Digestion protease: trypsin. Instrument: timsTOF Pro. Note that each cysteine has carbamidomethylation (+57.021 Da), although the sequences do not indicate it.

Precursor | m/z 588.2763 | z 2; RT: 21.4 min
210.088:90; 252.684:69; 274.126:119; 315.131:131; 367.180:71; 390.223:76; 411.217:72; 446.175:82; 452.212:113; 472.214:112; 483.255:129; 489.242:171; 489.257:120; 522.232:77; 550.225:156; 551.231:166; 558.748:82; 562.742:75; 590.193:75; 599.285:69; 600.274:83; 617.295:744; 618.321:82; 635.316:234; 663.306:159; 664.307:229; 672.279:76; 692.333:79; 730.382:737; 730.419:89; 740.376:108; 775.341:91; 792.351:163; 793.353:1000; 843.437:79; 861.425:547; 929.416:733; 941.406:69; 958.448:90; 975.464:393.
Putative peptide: AENMLQQADR
Estimated probability: 0.99
Mods: none
Calculated monoisotopic mass: 1174.5401 Da
Precursor error: -1.7 ppm
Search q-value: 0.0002
Fragment annotation: 489.242 [y4], 617.295 [y5], 730.382 [y6], 861.425 [y7], 975.464 [y8], 315.131 [b3], 446.175 [b4], 472.214 [y4-NH3], 599.285 [y5-H2O], 600.274 [y5-NH3], 958.448 [y8-NH3]